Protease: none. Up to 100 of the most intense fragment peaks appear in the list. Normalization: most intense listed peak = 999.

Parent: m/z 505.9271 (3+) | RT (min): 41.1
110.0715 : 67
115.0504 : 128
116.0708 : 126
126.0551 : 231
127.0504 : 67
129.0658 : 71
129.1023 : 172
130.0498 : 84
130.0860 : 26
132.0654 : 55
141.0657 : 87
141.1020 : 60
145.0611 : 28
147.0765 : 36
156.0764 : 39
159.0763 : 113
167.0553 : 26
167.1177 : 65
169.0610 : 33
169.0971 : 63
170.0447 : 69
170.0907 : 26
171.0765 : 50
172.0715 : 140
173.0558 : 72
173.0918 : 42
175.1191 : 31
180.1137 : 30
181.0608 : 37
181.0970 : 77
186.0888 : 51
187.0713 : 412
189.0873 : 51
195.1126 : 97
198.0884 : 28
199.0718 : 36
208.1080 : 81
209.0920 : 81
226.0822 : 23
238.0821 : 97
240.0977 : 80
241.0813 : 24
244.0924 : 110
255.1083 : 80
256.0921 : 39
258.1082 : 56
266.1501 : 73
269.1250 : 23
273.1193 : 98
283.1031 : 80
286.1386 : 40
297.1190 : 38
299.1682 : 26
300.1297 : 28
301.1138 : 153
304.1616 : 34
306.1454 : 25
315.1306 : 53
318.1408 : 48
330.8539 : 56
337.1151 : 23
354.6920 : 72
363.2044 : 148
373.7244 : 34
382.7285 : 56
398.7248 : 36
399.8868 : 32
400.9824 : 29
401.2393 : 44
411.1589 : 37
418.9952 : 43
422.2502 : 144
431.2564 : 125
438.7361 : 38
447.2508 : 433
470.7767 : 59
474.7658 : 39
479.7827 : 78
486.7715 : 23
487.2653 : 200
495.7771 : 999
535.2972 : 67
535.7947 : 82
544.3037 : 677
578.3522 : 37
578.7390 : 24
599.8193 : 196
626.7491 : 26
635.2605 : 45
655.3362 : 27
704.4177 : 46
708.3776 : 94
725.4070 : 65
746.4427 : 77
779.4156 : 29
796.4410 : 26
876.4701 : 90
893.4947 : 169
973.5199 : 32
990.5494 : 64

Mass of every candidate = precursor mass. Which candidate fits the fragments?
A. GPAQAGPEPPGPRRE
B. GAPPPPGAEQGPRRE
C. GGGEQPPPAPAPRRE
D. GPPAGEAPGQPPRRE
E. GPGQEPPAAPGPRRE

It's C: GGGEQPPPAPAPRRE. b and y ion matches: 1 for A, 2 for B, 13 for C, 1 for D and 1 for E.

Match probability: 0.99
Assigned peaks:
115.0504: b(2)
130.0498: y(1)-H2O
141.1020: int. PA-CO
159.0763: int. GE-CO
167.1177: int. PP-CO
169.0610: int. GE-H2O
169.0971: int. PA
172.0715: b(3)
187.0713: int. GE
195.1126: int. PP
226.0822: int. GGE-H2O
240.0977: int. EQ-H2O
244.0924: int. GGE
258.1082: int. EQ
266.1501: int. PPA
273.1193: a(4)
283.1031: b(4)-H2O
297.1190: int. GEQ-H2O
301.1138: b(4)
304.1616: y(2)
315.1306: int. GEQ
354.6920: y(6)-NH3^2+
363.2044: y(6)^2+
398.7248: y(7)^2+
411.1589: b(5)-H2O
422.2502: int. PAPR
438.7361: y(8)-NH3^2+
447.2508: y(8)^2+
486.7715: y(9)-H2O^2+
487.2653: y(9)-NH3^2+
495.7771: y(9)^2+
535.2972: y(10)-H2O^2+
535.7947: y(10)-NH3^2+
544.3037: y(10)^2+
578.3522: int. PAPRR
599.8193: y(11)-NH3^2+
708.3776: y(6)-NH3
725.4070: y(6)
779.4156: y(7)-NH3
796.4410: y(7)
876.4701: y(8)-NH3
893.4947: y(8)
973.5199: y(9)-NH3
990.5494: y(9)